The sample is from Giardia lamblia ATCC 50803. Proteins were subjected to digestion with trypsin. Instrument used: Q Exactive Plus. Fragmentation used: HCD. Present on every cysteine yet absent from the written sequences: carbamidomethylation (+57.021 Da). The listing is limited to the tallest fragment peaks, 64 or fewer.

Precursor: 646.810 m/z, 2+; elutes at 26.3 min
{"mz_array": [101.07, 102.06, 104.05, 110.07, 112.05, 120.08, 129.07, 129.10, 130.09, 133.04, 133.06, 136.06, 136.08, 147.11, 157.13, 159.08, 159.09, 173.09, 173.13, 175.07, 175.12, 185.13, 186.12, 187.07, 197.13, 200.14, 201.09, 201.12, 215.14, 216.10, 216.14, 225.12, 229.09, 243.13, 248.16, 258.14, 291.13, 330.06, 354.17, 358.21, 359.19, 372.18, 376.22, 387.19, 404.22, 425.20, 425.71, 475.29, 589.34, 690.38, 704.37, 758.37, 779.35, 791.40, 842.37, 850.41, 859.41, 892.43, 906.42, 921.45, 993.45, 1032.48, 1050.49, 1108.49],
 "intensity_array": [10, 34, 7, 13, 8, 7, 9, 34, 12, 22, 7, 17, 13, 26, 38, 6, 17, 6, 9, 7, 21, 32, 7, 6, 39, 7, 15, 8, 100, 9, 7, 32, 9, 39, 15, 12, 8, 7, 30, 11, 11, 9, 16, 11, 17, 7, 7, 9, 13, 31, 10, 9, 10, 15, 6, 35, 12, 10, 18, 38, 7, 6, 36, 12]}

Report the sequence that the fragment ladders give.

Converting the precursor at m/z 646.810 (2+) to neutral mass gives 1291.605 Da.

y series (read from the C-terminus; start 19.018, water plus a proton):
y1 147.11: +128.09 = K
y2 248.16: +101.05 = T
y3 376.22: +128.06 = Q
y4 475.29: +99.07 = V
y5 589.34: +114.05 = N
y6 690.38: +101.04 = T
y7 850.41: +160.03 = C(+57.02)
y8 921.45: +71.04 = A
y9 1050.49: +129.04 = E
Mass difference, last y ion to MH+: 242.12 = a gap, perhaps E + L/I, or K + N

b ions, from the N-terminus, starting at a proton (1.007):
b2 243.13: +242.12 = a gap, perhaps E + L/I, or K + N
b3 372.18: +129.05 = E

The steps fix (242.12 Da)EACTNVQTK, where a mass stands for residues that they leave open.

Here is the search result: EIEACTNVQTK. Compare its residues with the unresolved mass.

EI weighs 242.127, for the gap of 242.12.
The whole peptide comes to 1291.608 Da, against 1291.605 measured.

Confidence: confident, 99%
Annotation: imm. Q (101.07) | a1 (102.06) | y1-H2O (129.10) | y1-NH3 (130.09) | imm. C(cam) (133.04) | y1 (147.11) | int. EA-CO (173.09) | int. EA (201.09) | a2 (215.14) | int. TN (216.10) | a2 isotope (216.14) | b2-H2O (225.12) | b2 (243.13) | y2 (248.16) | b3-H2O (354.17) | y3-H2O (358.21) | y3-NH3 (359.19) | b3 (372.18) | y3 (376.22) | b4-H2O (425.20) | y7++ (425.71) | y4 (475.29) | y5 (589.34) | y6 (690.38) | y7 (850.41) | y8 (921.45) | y9-H2O (1032.48) | y9 (1050.49)